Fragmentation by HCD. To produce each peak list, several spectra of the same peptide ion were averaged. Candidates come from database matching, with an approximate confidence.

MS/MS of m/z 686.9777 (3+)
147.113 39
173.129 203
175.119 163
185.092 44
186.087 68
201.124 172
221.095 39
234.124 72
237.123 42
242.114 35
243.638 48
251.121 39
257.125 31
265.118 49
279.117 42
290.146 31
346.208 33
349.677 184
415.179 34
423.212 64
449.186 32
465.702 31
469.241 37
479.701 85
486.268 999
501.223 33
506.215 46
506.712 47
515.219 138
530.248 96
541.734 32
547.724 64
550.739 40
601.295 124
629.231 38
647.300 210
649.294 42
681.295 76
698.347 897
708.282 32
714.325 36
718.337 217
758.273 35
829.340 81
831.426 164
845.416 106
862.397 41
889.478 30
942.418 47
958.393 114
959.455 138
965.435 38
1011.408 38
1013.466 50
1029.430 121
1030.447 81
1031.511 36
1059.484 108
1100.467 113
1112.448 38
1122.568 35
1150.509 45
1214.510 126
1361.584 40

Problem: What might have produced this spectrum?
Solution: TVTHMQD(ox)EAANFPDPVDR (confidence 0.99)

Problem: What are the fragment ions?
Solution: 175.119 y1, 290.146 y2, 486.268 y4, 243.638 y4++, 601.295 y5, 845.416 y7, 423.212 y7++, 959.455 y8, 201.124 b2, 415.179 b7++, 958.393 b8, 479.701 b8++, 1029.430 b9, 515.219 b9++, 1100.467 b10, 550.739 b10++, 1214.510 b11, 1361.584 b12, 681.295 b12++, 469.241 y4-NH3, 1013.466 y9-NH3, 506.215 b9-H2O++, 541.734 b10-H2O++, 173.129 a2, 186.087 int(AN), 257.125 int(AAN), 506.712 b9-H2O++ M+1, 1030.447 b9 M+1

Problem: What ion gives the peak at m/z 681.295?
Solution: The identity of the m/z 681.295 peak is b12++: the first 12 residues (TVTHMQDEAANF), charge 2+.

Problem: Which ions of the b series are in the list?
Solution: b2, b7, b8, b9, b10, b11 and b12.

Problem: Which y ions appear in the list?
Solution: y1, y2, y4, y5, y7 and y8.